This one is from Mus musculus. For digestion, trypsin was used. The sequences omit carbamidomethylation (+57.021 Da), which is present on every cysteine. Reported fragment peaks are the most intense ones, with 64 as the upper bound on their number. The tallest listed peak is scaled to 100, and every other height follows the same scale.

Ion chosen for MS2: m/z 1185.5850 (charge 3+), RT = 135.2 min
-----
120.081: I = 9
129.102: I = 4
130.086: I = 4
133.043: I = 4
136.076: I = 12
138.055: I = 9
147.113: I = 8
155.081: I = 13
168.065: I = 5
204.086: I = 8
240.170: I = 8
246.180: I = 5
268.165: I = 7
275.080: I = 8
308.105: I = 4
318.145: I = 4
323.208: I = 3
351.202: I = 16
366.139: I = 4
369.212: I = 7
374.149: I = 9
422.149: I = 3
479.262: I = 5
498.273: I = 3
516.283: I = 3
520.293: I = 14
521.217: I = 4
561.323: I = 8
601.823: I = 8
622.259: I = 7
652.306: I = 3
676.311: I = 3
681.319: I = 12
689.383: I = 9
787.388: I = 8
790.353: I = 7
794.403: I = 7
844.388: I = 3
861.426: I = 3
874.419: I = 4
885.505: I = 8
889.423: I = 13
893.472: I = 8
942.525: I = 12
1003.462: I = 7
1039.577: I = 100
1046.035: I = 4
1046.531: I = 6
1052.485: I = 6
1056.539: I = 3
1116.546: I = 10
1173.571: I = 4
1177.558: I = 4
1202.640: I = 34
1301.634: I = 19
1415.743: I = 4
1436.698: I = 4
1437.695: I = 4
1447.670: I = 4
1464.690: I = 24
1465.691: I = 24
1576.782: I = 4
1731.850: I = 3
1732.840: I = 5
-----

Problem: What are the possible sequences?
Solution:
1. GFFNALHSELGQYPGITFCNVYPGPVQSDIVK [99%]

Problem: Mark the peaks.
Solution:
immonium F 120.081
y1-H2O 129.102
y1-NH3 130.086
immonium C(cam) 133.043
immonium Y 136.076
y1 147.113
int PG 155.081
y2 246.180
int PGI 268.165
int CN 275.080
int FC 308.105
int YPG 318.145
int PGPV 351.202
int PGIT 369.212
int CNV 374.149
int FCN 422.149
int PGPVQ 479.262
int PGITF 516.283
y10++ 520.293
int FCNV 521.217
y5 561.323
y11++ 601.823
int PGITFC 676.311
y6 689.383
b7 787.388
b8 874.419
y8 885.505
y9 942.525
b9 1003.462
y10 1039.577
y19++ 1046.035
y19++ iso1 1046.531
b10 1116.546
b11 1173.571
y11 1202.640
b12 1301.634
y13 1415.743
a13 1436.698
a13 iso1 1437.695
b13-NH3 1447.670
b13 1464.690
b13 iso1 1465.691
b16 1731.850
b16 iso1 1732.840